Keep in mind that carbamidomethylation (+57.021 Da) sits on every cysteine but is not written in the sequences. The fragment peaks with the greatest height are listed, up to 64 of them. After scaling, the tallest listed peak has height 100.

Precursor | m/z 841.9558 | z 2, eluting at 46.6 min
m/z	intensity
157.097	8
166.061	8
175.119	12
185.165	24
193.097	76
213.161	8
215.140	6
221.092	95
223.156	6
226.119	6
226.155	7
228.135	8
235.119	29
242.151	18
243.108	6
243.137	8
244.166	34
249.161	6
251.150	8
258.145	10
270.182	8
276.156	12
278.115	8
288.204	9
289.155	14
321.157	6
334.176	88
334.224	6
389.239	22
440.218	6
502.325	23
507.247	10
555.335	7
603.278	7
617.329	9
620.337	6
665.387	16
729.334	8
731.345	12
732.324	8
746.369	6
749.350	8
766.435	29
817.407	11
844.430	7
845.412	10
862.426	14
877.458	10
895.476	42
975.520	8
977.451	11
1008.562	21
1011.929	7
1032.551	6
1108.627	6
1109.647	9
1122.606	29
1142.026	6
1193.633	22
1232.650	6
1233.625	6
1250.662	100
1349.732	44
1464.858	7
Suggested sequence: GYIVGANIETYLLEK
ID confidence: 0.99
PTMs: none; Elemental formula: C78H123N17O24; Calculated monoisotopic mass: 1681.8927 Da; Cleavages seen: 12 of 14; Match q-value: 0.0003; Neutral mass: 1681.897 Da
Explained peaks: y11 = 1250.662, b2 = 221.092, b3 = 334.176, a2 = 193.097, y12 = 1349.732, y7 = 895.476, y6 = 766.435, y9 = 1122.606, int. IV-CO = 185.165, y4 = 502.325, y10 = 1193.633, y3 = 389.239, y8 = 1008.562, y5 = 665.387, y2 = 276.156, int. IETY = 507.247, y2-H2O = 258.145, int. VG = 157.097, int. IVG = 270.182, int. NI = 228.135, int. IV = 213.161, int. GAN = 243.108, y11-H2O = 1232.650

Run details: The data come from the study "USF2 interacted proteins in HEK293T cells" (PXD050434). The sample derives from Homo sapiens. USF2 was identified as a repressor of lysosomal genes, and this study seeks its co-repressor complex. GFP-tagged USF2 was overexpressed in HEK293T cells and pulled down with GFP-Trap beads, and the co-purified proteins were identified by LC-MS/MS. Experimental condition: strain: HEK293T; material: cells; genotype: overexpression of GFP-USF2; treatment: GFP-Trap pull-down (bait GFP-USF2); extract: GFP-Trap eluate. Proteins were cut into peptides with trypsin. Precursors were fragmented using HCD; instrument: Orbitrap Exploris 240.